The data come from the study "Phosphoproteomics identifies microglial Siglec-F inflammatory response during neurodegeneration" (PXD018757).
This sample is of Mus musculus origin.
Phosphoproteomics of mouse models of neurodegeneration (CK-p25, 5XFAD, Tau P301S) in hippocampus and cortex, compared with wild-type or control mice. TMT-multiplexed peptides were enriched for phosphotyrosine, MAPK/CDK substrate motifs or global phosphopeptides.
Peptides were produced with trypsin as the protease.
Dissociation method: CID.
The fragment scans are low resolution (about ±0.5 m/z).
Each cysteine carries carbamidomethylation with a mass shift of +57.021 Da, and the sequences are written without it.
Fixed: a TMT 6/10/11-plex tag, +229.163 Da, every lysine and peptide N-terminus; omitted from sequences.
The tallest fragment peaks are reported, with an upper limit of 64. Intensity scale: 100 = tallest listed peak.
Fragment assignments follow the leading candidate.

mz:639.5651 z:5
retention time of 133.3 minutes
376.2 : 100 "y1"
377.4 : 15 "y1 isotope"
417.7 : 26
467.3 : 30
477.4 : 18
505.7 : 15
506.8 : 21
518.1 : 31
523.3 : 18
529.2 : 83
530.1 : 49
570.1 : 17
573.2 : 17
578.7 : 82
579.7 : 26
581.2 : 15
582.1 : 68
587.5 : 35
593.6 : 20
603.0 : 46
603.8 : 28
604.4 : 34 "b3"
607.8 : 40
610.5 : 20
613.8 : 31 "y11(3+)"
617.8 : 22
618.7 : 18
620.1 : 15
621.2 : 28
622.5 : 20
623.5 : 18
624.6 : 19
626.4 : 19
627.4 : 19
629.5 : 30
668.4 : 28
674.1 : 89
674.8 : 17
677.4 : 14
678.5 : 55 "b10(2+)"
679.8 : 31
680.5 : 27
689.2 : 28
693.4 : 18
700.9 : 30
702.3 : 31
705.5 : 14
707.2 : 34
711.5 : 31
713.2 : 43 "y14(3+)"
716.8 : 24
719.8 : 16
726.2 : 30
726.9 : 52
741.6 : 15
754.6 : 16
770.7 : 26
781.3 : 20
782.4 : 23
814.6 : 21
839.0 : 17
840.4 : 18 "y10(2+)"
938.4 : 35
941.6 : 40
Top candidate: NLFPENLVQACFQQIQTVTKK (very strong, 99%)
Modifications: only the fixed ones; Monoisotopic mass: 3192.7938 Da; Mass error: -1.5 ppm; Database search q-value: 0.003; Taxon: Mus musculus; Precursor neutral mass: 3192.789 Da